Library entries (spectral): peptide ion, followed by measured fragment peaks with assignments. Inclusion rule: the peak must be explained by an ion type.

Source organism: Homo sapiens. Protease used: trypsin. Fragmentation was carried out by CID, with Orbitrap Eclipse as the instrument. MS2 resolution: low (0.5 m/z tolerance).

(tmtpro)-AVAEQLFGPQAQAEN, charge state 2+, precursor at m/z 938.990
1063.6 100 b7
1064.6 76 b7 M+1
814.4 74 y8
815.4 38 y8 M+1
916.6 33 b6
1120.6 31 b8
961.4 24 y9
1121.7 22 b8 M+1
757.4 21 y7
917.6 21 b6 M+1
803.4 13 b5
1416.8 13 b11
962.5 12 y9 M+1
758.4 11 y7 M+1
1074.5 10 y10
1544.8 9 b12
797.4 7 y8-NH3
1075.5 7 y10 M+1
1345.7 7 b10
475.3 7 b2
546.4 6 b3
675.4 6 b4
804.4 6 b5 M+1
532.2 6 y5
376.3 5 b1
461.2 5 y4
798.4 4 y8-NH3 M+1
1202.6 4 y11
Certainty: 99%

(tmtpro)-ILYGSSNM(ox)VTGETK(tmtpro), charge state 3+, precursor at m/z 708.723
687.7 100 y10++
837.6 95 b13++
451.3 69 y1
694.2 40 b10++
738.6 31 y4
594.0 24 b8++
787.0 19 b12++
552.3 19 y2
452.3 11 y1 M+1
739.4 10 y4 M+1
778.2 8 b12-H2O++
470.0 8 y6++
Certainty: 99%

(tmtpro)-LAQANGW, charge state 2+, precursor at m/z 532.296
523.5 100 precursor-H2O++
430.3 23 y4-NH3
617.4 19 b3
418.3 11 b1
802.5 10 b5
859.5 10 b6
688.4 8 b4
489.3 8 b2
262.1 4 y2
558.2 4 y5-NH3
618.4 4 b3 M+1
431.2 3 y4-NH3 M+1
205.1 3 y1
376.1 3 y3
359.1 3 y3-NH3
860.5 3 b6 M+1
629.3 3 y6-NH3
447.2 2 y4
803.4 2 b5 M+1
689.4 1 b4 M+1
559.2 1 y5-NH3 M+1
Certainty: 99%